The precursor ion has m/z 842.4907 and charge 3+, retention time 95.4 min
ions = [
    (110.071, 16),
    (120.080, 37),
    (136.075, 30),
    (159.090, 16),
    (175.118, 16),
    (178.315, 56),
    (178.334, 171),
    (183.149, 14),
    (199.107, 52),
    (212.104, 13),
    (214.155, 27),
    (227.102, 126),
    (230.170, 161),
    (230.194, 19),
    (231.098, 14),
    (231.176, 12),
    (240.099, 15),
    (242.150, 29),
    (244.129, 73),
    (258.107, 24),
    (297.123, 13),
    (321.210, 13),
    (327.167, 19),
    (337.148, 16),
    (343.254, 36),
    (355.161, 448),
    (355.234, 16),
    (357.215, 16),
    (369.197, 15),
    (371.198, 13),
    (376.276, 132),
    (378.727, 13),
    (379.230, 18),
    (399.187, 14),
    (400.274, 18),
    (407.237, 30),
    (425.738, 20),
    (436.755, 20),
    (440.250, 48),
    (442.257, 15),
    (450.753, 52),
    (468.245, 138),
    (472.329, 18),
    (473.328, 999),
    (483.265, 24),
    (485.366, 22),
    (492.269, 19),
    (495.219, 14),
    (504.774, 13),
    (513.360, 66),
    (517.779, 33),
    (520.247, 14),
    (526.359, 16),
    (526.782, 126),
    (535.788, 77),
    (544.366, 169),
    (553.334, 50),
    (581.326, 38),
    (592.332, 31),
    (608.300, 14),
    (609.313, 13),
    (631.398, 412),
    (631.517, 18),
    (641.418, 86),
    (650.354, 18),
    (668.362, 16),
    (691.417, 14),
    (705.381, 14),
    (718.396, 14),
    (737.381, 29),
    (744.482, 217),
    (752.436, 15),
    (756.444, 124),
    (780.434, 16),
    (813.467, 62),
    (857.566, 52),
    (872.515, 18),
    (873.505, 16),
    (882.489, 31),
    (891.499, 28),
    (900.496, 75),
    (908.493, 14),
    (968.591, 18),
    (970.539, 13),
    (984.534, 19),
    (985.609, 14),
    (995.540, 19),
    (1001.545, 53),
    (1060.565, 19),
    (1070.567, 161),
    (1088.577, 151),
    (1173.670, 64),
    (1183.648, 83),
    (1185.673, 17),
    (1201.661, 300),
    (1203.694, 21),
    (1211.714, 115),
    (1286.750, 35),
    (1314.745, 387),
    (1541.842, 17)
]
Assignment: (+229.16)-LGLQDGSTSLLPEQLLSAPK(+229.16)
P(correct): 0.99
Mods: a TMT 6/10/11-plex tag on the N-terminus and a TMT 6/10/11-plex tag on K20 | Chemical formula: C107[13C]8H195N25[15N]2O35 | Calculated monoisotopic mass: 2524.4518 Da | Share of listed intensity explained: 76% | Bond coverage: 17 of 19 | Taxon: Homo sapiens | Observed mass: 2524.450 Da
Matched peaks: [(376.276, "y(1)"), (473.328, "y(2)"), (544.366, "y(3)"), (631.398, "y(4)"), (744.482, "y(5)"), (857.566, "y(6)"), (1211.714, "y(9)"), (343.254, "b(1)"), (400.274, "b(2)"), (513.360, "b(3)"), (641.418, "b(4)"), (756.444, "b(5)"), (813.467, "b(6)"), (900.496, "b(7)"), (1001.545, "b(8)"), (1088.577, "b(9)"), (1201.661, "b(10)"), (1314.745, "b(11)"), (968.591, "y(7)-17"), (882.489, "b(7)-18"), (1070.567, "b(9)-18"), (1183.648, "b(10)-18"), (485.366, "a(3)"), (1173.670, "a(10)"), (1286.750, "a(11)"), (199.107, "internal-PE-28"), (214.155, "internal-LQ-28"), (227.102, "internal-PE"), (240.099, "internal-EQ-18"), (242.150, "internal-LQ"), (258.107, "internal-EQ"), (337.148, "internal-PEQ-18"), (355.161, "internal-PEQ"), (355.234, "internal-QLL"), (468.245, "internal-LPEQ"), (581.326, "internal-PEQLL"), (668.362, "internal-PEQLLS"), (230.170, "cleaved tag"), (231.176, "cleaved tag+i")]

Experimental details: Source organism: Homo sapiens. Sample conditions: material: cultured cells. The peptides come from proteins digested with trypsin. Setup: Orbitrap Fusion Lumos, HCD.